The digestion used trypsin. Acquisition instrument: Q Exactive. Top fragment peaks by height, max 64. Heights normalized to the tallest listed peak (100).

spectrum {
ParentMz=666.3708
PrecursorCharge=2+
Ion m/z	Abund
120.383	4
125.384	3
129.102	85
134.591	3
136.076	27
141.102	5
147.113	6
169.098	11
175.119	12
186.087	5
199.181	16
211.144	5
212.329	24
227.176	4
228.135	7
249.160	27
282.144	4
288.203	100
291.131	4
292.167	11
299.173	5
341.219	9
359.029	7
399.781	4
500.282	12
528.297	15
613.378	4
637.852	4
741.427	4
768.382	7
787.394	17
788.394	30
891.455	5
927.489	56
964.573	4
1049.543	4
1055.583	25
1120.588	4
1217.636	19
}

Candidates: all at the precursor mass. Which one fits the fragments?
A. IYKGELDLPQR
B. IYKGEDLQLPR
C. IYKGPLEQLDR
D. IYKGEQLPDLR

IYKGEQLPDLR, labeled D. The b and y ions that match come to 5 for A, 5 for B, 4 for C and 7 for D.

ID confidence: almost certain, 99%
Identified fragments: y2 at 288.203 | y8 at 927.489 | a2 at 249.160 | imm Y at 136.076 | y9 at 1055.583 | y9++ at 528.297 | y1 at 175.119 | y4 at 500.282 | YK internal at 292.167 | LP internal at 211.144 | y6 at 741.427